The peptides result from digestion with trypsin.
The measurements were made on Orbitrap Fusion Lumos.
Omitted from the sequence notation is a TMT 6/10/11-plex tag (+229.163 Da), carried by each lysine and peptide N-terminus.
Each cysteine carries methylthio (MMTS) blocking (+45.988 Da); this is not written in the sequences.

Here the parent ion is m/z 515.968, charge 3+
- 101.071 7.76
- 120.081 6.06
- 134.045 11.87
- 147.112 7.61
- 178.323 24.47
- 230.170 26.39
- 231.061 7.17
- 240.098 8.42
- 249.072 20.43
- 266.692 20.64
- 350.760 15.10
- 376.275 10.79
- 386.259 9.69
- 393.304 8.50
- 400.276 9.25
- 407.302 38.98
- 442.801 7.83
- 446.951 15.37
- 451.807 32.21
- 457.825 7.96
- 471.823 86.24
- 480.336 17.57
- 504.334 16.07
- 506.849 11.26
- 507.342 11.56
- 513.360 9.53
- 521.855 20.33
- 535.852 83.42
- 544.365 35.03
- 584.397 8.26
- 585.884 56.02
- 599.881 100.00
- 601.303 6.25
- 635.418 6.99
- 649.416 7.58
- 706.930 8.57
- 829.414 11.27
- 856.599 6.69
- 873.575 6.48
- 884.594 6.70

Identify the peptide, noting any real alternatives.
IKLEQQVDD [firm, 99%]

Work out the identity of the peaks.
| m/z | ion |
|---|---|
| 101.07 | imm Q |
| 134.05 | y1 |
| 230.17 | cleaved tag |
| 231.06 | y2-H2O |
| 249.07 | y2 |
| 350.76 | b2++ |
| 407.30 | b3++ |
| 471.82 | b4++ |
| 535.85 | b5++ |
| 599.88 | b6++ |
| 649.42 | b7++ |
| 706.93 | b8++ |